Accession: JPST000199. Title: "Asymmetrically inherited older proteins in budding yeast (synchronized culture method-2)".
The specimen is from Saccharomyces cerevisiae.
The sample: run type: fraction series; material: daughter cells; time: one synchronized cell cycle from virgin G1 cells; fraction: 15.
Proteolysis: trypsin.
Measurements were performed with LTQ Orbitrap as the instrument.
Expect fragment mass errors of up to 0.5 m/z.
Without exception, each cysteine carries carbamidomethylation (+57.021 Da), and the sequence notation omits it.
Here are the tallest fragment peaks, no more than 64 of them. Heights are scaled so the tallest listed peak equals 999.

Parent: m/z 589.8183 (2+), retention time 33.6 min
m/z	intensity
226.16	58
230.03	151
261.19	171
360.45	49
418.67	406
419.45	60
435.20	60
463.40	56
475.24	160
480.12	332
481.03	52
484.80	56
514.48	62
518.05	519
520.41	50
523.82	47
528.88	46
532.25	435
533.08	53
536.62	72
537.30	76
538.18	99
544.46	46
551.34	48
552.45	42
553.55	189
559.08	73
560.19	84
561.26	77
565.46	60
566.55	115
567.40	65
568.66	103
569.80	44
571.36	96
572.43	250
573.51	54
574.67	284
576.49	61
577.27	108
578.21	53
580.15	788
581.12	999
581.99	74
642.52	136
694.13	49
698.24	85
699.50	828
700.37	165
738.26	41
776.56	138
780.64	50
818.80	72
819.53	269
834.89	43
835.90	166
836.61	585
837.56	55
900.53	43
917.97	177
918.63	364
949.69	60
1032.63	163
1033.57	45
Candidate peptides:
1. DNIHGYLVNK(+6): 0.99
Modifications: a heavy SILAC label on K10
Theoretical neutral mass: 1177.6187 Da
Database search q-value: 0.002
Protein: Putative 6-phosphofructo-2-kinase/fructose-2,6-bisphosphatase YLR345W (YLR345W, Q06137)
Position in protein: 270-279
Taxon: Saccharomyces cerevisiae
Observed mass: 1177.622 Da
Order not fixed by the main ion series: Y6-K10
Explained peaks: b2 230.03; y7++ 418.67; b4-NH3 463.40; y8++ 475.24; b4 480.12; b4 isotope 481.03; b5-NH3 520.41; y9++ 532.25; b5 537.30; parent-H2O++ 581.12; y5 642.52; y6 699.50; y7-NH3 819.53; y7 836.61; y7 isotope 837.56; y8 949.69